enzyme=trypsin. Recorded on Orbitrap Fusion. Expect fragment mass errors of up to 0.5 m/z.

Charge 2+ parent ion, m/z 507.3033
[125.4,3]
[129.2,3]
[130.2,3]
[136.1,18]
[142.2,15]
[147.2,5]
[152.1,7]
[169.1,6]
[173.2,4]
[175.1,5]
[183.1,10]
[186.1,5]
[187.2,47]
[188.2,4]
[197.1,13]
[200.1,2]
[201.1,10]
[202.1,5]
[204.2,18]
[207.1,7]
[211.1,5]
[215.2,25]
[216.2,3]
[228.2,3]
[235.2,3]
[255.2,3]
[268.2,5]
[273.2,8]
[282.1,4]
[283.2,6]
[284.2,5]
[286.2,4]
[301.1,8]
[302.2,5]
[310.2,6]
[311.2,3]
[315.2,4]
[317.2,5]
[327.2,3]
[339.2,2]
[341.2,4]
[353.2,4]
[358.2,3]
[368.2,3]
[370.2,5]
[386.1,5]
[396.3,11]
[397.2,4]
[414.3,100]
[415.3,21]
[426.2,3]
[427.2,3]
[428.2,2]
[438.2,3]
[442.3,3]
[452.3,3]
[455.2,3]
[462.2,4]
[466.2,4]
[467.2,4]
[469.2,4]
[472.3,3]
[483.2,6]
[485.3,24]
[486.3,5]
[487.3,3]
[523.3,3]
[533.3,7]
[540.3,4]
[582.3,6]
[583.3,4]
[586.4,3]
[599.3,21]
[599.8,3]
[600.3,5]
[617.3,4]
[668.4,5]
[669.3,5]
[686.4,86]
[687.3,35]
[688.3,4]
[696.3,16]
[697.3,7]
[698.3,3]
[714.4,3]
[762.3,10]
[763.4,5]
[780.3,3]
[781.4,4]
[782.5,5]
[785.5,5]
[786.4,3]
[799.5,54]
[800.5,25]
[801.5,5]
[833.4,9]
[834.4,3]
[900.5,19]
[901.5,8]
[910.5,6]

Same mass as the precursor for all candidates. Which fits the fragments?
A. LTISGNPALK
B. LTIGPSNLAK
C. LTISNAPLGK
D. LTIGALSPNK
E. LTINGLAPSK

C = LTISNAPLGK.

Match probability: 0.99
Explained peaks: [(147.2, "y1"), (204.2, "y2"), (317.2, "y3"), (414.3, "y4"), (485.3, "y5"), (599.3, "y6"), (686.4, "y7"), (799.5, "y8"), (900.5, "y9"), (215.2, "b2"), (415.3, "b4"), (186.1, "y2-H2O"), (396.3, "y4-H2O"), (668.4, "y7-H2O"), (781.4, "y8-H2O"), (197.1, "b2-H2O"), (310.2, "b3-H2O"), (187.2, "a2"), (486.3, "y5 13C"), (687.3, "y7 13C"), (800.5, "y8 13C"), (901.5, "y9 13C")]